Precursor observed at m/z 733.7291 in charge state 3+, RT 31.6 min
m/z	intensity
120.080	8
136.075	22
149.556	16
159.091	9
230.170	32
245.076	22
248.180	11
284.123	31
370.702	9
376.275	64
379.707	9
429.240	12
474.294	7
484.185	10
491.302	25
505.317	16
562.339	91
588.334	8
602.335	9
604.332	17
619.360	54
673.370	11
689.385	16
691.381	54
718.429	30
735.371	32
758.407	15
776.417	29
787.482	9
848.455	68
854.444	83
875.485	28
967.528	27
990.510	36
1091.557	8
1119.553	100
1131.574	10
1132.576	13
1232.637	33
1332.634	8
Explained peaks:
136.075 Y immonium
230.170 cleaved tag
245.076 int(DE)
376.275 y1
474.294 b2
505.317 y2
562.339 y3
588.334 b3
673.370 y4-H2O
689.385 b4
691.381 y4
758.407 b5-H2O
776.417 b5
854.444 y5
875.485 b6
967.528 y6
990.510 b7
1091.557 a8
1119.553 b8
1232.637 b9
Ranking:
#1 [TMT6plex]-MLNTSVDEIIYEGEK[TMT6plex]: very likely
Modified residues: a TMT 6/10/11-plex tag on the N-terminus and a TMT 6/10/11-plex tag on K15 | Theoretical neutral mass: 2198.1546 Da | Precursor error: +4.9 ppm | Bonds covered: 13 of 14 | Source protein: Rab GDP dissociation inhibitor (CTHT_0029670, G0S8F2) | Protein positions: 262-276 | Protein's organism: Chaetomium thermophilum | Measured neutral mass: 2198.165 Da

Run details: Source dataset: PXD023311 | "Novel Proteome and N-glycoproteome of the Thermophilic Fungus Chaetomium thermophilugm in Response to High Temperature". Species: Thermochaetoides thermophila. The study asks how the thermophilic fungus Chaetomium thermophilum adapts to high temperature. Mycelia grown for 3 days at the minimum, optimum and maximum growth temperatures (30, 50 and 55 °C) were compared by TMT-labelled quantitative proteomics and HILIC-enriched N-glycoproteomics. The sample: strain: CGMCC 3.17990; material: mycelium; medium: CCM medium; time: 3 days growth; temperature: 30, 50 and 55 °C mixed in one TMT set; fraction: 9. Digestion was done with trypsin. The peptide ions were fragmented by HCD; the mass spectrometer was Q Exactive Plus.